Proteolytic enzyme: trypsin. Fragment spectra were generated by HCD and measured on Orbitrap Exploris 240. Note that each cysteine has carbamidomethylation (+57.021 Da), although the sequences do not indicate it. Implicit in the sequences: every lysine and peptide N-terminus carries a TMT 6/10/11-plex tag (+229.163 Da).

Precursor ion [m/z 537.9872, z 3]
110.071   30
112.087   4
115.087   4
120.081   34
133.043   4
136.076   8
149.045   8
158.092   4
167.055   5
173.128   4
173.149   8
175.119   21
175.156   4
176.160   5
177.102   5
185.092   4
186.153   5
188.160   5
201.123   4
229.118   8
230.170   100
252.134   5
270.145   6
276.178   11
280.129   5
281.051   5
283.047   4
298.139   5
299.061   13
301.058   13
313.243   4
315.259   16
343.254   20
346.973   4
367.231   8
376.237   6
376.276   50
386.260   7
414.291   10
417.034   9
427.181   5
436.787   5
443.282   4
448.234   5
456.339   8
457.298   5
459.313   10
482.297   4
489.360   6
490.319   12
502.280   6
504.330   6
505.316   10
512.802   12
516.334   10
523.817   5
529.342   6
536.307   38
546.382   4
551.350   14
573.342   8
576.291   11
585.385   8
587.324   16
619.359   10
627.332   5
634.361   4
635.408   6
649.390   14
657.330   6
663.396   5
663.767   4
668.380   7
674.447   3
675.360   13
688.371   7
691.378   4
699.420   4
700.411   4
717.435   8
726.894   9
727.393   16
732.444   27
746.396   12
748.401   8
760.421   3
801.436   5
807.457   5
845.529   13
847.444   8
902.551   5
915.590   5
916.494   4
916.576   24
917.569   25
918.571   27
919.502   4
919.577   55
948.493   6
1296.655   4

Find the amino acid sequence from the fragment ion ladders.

Neutral precursor mass: 1610.940 Da, from m/z 537.9872 at charge 3+.

y ladder, starting at 19.018 for water plus a proton, read from the C-terminus:
y1 376.276: +357.258 = K(+229.16)
y2 505.316: +129.040 = E
y3 634.361: +129.045 = E
y4 748.401: +114.040 = N
Gap from the last y ion to MH+: 863.55 = an unresolved gap

Beginning at a proton (1.007), read the b ions from the N-terminus:
b1 343.254: +342.247 = L/I with the terminal +229.16
b2 414.291: +71.037 = A
b3 551.350: +137.059 = H

Given the precursor mass, the b ion at 551.350 and the y ion at 748.401 break bonds that are 313.20 apart: an unresolved gap

These steps get as far as LAH<313.20>NEEK, leaving the gaps open. Leu and Ile weigh the same, so both are written L.

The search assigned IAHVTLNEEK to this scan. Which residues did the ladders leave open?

Gap 313.20 -> VTL (313.200)
Whole peptide: calculated 1610.940 Da, measured 1610.940.

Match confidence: 0.99
Explained peaks: 230.170 cleaved tag, 376.276 y1+, 110.071 H immonium, 343.254 b1+, 315.259 a1+, 551.350 b3+, 276.178 b3++, 414.291 b2+, 505.316 y2+, 748.401 y4+, 367.231 b5-H2O++, 376.237 b5++, 634.361 y3+